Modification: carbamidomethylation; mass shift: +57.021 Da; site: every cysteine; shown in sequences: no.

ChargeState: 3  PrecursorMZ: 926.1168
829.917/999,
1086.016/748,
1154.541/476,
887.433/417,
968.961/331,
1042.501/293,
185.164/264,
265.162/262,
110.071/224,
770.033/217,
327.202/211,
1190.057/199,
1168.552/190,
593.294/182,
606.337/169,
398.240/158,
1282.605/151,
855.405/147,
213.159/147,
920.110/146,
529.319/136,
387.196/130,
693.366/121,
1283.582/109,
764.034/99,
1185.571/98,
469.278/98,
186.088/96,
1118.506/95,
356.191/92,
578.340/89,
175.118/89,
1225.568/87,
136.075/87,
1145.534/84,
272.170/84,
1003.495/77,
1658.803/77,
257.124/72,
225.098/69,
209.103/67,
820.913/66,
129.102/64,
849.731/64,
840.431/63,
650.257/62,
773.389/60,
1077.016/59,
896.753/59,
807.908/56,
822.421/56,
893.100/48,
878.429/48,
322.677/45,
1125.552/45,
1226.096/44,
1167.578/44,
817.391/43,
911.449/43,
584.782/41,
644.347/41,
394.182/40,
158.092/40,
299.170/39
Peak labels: 829.917 -> y15++, 1086.016 -> y19++, 1154.541 -> y20++, 887.433 -> y16++, 968.961 -> y17++, 1042.501 -> y18++, 185.164 -> a2+, 265.162 -> y4++, 110.071 -> imm. H, 327.202 -> b3+, 1190.057 -> y21++, 1168.552 -> y10-NH3+, 593.294 -> y10++, 606.337 -> b6+, 398.240 -> b4+, 1282.605 -> y23++, 855.405 -> y23+++, 213.159 -> b2+, 920.110 -> prec-H2O+++, 529.319 -> y4+, 387.196 -> y6++, 693.366 -> b7+, 1185.571 -> y10+, 469.278 -> b5+, 186.088 -> internal NA, 1118.506 -> b10+, 356.191 -> y3-NH3+, 578.340 -> a6+, 175.118 -> y1+, 1225.568 -> y22++, 136.075 -> imm. Y, 1145.534 -> y20-H2O++, 272.170 -> y2+, 1003.495 -> b9+, 1658.803 -> y15+, 257.124 -> internal NAA, 225.098 -> internal HS, 209.103 -> internal AH, 820.913 -> y15-H2O++, 840.431 -> b8+, 773.389 -> y6+, 1077.016 -> y19-H2O++, 822.421 -> b8-H2O+, 893.100 -> y24+++, 878.429 -> y16-H2O++, 322.677 -> y5++, 1167.578 -> y10-H2O+, 817.391 -> y22+++, 584.782 -> y10-NH3++, 644.347 -> y5+, 394.182 -> internal NAAH, 158.092 -> y1-NH3+, 299.170 -> internal INA
Candidates, best first: {"VINAAHSFYN[Deamidated]GTTTLPISDEDRTPR": "90%"}
Mods: deamidation on N10
Monoisotopic mass: 2775.3464 Da
Intensity explained: 90%
Bonds covered: 16 of 24
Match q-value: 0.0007
Protein: GMP synthase [glutamine-hydrolyzing] (GMPS, P49915)
Location: 296-320
Stretches of unproven order: G11-L15, P16-D19, R22-T23

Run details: Organism of origin: Homo sapiens. Conditions of this sample: material: integrin adhesion complexes from keratinocytes; time: 72 h culture; extract: DTBP-crosslinked integrin adhesion complex isolation, in-gel trypsin digestion. Protein cleavage by trypsin. Data were collected on Q Exactive HF.